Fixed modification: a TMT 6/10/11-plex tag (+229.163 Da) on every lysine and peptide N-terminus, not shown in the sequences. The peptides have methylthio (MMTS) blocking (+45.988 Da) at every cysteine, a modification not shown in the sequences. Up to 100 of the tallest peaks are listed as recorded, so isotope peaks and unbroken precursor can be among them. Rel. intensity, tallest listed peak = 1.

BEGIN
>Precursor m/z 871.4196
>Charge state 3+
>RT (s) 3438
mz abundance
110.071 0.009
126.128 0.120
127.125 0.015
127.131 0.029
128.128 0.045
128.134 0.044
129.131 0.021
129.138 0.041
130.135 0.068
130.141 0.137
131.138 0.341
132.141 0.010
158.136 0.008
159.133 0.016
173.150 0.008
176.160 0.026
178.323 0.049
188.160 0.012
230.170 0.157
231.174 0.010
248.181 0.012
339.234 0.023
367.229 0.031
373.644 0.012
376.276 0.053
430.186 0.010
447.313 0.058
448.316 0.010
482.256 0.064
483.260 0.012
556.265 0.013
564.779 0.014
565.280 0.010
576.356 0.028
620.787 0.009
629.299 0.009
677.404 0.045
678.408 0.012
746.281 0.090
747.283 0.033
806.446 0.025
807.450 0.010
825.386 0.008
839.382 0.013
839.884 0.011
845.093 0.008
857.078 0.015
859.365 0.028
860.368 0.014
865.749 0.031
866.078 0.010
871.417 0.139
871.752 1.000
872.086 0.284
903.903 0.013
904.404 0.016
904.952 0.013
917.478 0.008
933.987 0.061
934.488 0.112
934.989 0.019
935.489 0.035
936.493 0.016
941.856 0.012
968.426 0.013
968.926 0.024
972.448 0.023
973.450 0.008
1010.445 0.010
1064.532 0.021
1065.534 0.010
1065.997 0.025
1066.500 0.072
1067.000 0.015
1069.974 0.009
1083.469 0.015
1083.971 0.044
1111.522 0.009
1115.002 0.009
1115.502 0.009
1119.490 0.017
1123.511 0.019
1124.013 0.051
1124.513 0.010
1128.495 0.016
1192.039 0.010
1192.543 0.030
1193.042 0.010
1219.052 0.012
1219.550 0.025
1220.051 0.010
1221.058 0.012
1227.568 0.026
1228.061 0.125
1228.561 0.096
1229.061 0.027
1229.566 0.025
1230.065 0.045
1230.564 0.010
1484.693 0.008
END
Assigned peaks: y1 +K at 376.276, y2 +A at 447.313, y3 +E at 576.356, y4 +T at 677.404, y5 +E at 806.446, y7 +EE at 1064.532, y10 +EQY at 1484.693, y13^2 +LLR at 933.987, y15^2 +CD at 1065.997, y16^2 +D at 1123.511, b1 +H at 367.229, b2 +D at 482.256, b4 +CD at 746.281, b4^2 at 373.644, b5 +L at 859.365, b5^2 at 430.186, b6 +L at 972.448, b7^2 +R at 564.779, b8^2 +E at 629.299, b11^2 +QYE at 839.382, b12^2 +E at 903.903, b13^2 +E at 968.426, b15^2 +TE at 1083.469, y6-H2O at 917.478, y16-NH3^2 at 1115.002, b7-NH3 at 1111.522, b7-NH3^2 at 556.265, b8-NH3^2 at 620.787, b14-NH3^2 at 1010.445, a1 at 339.234, p-NH3^3 at 865.749, p^3 at 871.417, immonium H at 110.071, whole tag at 230.170, tag reporter at 126.128, tag reporter at 127.125, tag reporter at 127.131, tag reporter at 128.128, tag reporter at 128.134, tag reporter at 129.131, tag reporter at 129.138, tag reporter at 130.135, tag reporter at 130.141, tag reporter at 131.138, tag reporter iso1 at 132.141, whole tag iso1 at 231.174, y2 iso1 at 448.316, b2 iso1 at 483.260, b7^2 iso1 at 565.280, y4 iso1 at 678.408, b4 iso1 at 747.283, y5 iso1 at 807.450, b11^2 iso1 at 839.884, b5 iso1 at 860.368, p-NH3^3 iso1 at 866.078, b12^2 iso1 at 904.404, y13^2 iso1 at 934.488, y13^2 iso2 at 934.989, y13^2 iso3 at 935.489, b13^2 iso1 at 968.926, b6 iso1 at 973.450, y7 iso1 at 1065.534, y16-NH3^2 iso1 at 1115.502, y16^2 iso1 at 1124.013, y16^2 iso2 at 1124.513
Ranking:
* HDCDLLREQYEEETEAK	firm
Modifications: only the fixed ones | Chemical formula: C104[13C]8H176N26[15N]2O39S2 | Error: +2.7 ppm | Share of listed intensity explained: 53% | Bond coverage: 14 of 16 | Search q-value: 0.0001 | Neutral mass: 2611.237 Da | Residues whose order the peaks leave open: C3-D4, Q9-Y10

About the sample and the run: Sample organism: Mus musculus. Tissue proteins extracted, trypsin digested, TMT 10-plex labeled and pooled; acetyl-lysine immunoaffinity enrichment, then TiO2 phosphopeptide enrichment of flow-through; 2D nanoLC-MS/MS on Dionex UltiMate 3000 with Orbitrap Fusion Lumos, MS2 quantification. Sample conditions: strain: C57BL/6J; material: quadriceps muscle; extract: TiO2 phosphopeptide enrichment (acetyl-lysine flow-through); sex: male; mixed groups: young, aged, aged + Corylin, pooled reference. Peptides were produced with trypsin as the protease. Instrument of acquisition: Orbitrap Fusion Lumos.